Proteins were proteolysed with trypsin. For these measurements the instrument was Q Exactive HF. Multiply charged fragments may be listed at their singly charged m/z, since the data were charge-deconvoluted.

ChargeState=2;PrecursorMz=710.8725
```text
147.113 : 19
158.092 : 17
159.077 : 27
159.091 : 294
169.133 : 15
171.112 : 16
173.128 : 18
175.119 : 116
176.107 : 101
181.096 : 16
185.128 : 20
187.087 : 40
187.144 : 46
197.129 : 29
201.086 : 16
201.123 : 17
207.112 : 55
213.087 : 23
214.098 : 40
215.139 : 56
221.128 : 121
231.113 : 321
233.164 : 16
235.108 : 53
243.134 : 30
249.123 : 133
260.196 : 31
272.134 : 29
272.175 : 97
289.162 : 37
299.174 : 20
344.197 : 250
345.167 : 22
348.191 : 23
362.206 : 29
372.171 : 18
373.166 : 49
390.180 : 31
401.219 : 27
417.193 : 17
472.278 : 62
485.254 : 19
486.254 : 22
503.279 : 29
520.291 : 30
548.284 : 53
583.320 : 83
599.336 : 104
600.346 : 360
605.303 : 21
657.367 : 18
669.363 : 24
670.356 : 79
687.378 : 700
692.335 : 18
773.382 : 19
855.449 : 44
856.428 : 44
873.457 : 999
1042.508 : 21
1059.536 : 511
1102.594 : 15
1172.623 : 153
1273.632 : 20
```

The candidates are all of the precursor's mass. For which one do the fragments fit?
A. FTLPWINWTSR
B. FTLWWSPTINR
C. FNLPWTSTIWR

FTLWWSPTINR, labeled B. The b and y ions that match come to 5 for A, 11 for B and 1 for C.

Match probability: 99%
Marked peaks: y1 175.12; y2 289.16; y5 600.35; y6 687.38; y6^2 344.20; y7 873.46; y8 1059.54; y9 1172.62; b2 249.12; b3 362.21; b4 548.28; y1-NH3 158.09; y2-NH3 272.13; y5-NH3 583.32; y6-H2O 669.36; y6-NH3 670.36; y7-H2O 855.45; y7-NH3 856.43; y8-NH3 1042.51; b2-H2O 231.11; a2 221.13; a4 520.29; int TL-CO 187.14; int TL-H2O 197.13; int TL 215.14; int WW 373.17; int TLW 401.22; Imm-W 159.09